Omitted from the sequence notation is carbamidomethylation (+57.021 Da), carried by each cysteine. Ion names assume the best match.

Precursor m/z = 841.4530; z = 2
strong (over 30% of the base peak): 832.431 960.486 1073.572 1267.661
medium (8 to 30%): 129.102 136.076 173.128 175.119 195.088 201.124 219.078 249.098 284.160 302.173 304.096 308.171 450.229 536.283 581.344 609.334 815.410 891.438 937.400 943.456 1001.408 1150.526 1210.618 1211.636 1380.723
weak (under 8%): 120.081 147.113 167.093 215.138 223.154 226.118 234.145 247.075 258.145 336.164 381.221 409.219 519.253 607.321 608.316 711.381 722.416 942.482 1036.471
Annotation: 175.119 y1 +R; 536.283 y4 +PTY; 607.321 y5 +A; 832.431 y7 +PQ; 960.486 y8 +Q; 1073.572 y9 +I; 1210.618 y10 +H; 1267.661 y11 +G; 1380.723 y12 +L; 201.124 b2 +TV; 302.173 b3 +T; 609.334 b6 +LGH; 722.416 b7 +I; 519.253 y4-NH3; 815.410 y7-NH3; 942.482 y8-H2O; 943.456 y8-NH3; 284.160 b3-H2O; 173.128 a2; 581.344 a6; 167.093 GH-CO internal; 195.088 GH internal; 215.138 TL internal; 226.118 QP internal; 308.171 LGH internal; 409.219 TLGH internal; 136.076 Imm-Y
Leading candidate: TVTLGHIQPQAPTYR
Est. probability: 99%
Lower-ranked matches: -
Precursor mass error: -2.0 ppm; Matched intensity: 74%; Organism: Arabidopsis thaliana; Neutral mass: 1680.891 Da

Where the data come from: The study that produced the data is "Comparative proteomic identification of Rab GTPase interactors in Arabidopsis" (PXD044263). Origin (species): Arabidopsis thaliana. Sample conditions: strain: Col-0; material: roots; treatment: naphthyl acetic acid; dose: 5 µM; time: 3 days after treatment (17 days growth); medium: 0.3x Murashige and Skoog, 1% sucrose, liquid; extract: anti-GFP co-immunoprecipitation of crosslinked microsomes. Peptides were generated by digestion with trypsin. Measurements were performed with Q Exactive as the instrument.